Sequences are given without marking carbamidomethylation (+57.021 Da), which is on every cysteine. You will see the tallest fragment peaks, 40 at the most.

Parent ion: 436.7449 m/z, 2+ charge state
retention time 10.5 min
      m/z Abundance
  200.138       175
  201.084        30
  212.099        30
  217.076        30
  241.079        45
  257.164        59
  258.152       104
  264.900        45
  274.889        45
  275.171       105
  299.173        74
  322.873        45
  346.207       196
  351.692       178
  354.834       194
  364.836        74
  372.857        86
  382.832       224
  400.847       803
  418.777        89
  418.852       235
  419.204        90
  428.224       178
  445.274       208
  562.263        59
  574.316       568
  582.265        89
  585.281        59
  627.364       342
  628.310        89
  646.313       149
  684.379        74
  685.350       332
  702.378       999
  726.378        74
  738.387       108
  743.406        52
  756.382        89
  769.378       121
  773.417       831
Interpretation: VAQEVAQK, probability 99%
Mods: none; Formula: C37H65N11O13; Precursor mass error: -1.2 ppm; Explained intensity: 52%; Backbone bonds with an ion: 7 of 7; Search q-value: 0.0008; Observed mass: 871.475 Da
Peak labels:
275.171	y2
299.173	b3
346.207	y3
351.692	y6^2+
428.224	parent-NH3^2+
445.274	y4
574.316	y5
685.350	y6-NH3
702.378	y6
726.378	b7
756.382	y7-NH3
773.417	y7

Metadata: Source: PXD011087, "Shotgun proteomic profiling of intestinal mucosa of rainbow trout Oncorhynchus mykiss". The sample derives from Oncorhynchus mykiss. Conditions of this sample: material: posterior intestinal mucosa; treatment: mock exposure (sterile tryptic soya broth); time: 3 days post exposure; extract: FASP tryptic digest. The enzyme used for digestion was trypsin. Instrument used: TripleTOF 5600.